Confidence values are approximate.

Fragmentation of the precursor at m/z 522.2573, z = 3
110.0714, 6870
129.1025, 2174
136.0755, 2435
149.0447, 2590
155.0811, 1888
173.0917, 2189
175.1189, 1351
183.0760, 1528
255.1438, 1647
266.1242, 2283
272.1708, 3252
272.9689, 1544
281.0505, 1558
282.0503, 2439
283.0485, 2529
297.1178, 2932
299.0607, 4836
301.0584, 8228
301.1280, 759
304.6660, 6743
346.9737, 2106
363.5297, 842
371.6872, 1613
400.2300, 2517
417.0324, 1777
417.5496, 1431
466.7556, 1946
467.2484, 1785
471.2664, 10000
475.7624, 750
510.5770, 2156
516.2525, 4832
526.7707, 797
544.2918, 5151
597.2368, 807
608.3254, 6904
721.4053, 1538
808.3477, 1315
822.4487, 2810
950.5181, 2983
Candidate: Q[Deamidated]ANYHQTLHAQPR
Estimated probability: 0.55
Could also be: QAN[Deamidated]YHQTLHAQPR - 0.40
Protein: Mitogen-activated protein kinase kinase kinase 14 (MAP3K14, Q99558)
Species: Homo sapiens
Neutral mass: 1563.750 Da
Peak labels for the leading candidate:
110.0714, 6870 <immonium H>
129.1025, 2174 <none>
136.0755, 2435 <immonium Y>
149.0447, 2590 <none>
155.0811, 1888 <none>
173.0917, 2189 <a2>
175.1189, 1351 <y1>
183.0760, 1528 <b2-H2O>
255.1438, 1647 <y2-NH3>
266.1242, 2283 <int HQ>
272.1708, 3252 <y2>
272.9689, 1544 <none>
281.0505, 1558 <none>
282.0503, 2439 <none>
283.0485, 2529 <none>
297.1178, 2932 <b3-H2O>
299.0607, 4836 <none>
301.0584, 8228 <none>
301.1280, 759 <int YH>
304.6660, 6743 <y5^2>
346.9737, 2106 <none>
363.5297, 842 <none>
371.6872, 1613 <none>
400.2300, 2517 <y3>
417.0324, 1777 <none>
417.5496, 1431 <y10^3>
466.7556, 1946 <y8-H2O^2>
467.2484, 1785 <y8-NH3^2>
471.2664, 10000 <y4>
475.7624, 750 <y8^2>
510.5770, 2156 <none>
516.2525, 4832 <p-H2O^3>
526.7707, 797 <none>
544.2918, 5151 <y9^2>
597.2368, 807 <b5-H2O>
608.3254, 6904 <y5>
721.4053, 1538 <y6>
808.3477, 1315 <none>
822.4487, 2810 <y7>
950.5181, 2983 <y8>

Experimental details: The sample was taken from Homo sapiens. Tandem mass spectra were obtained by HCD.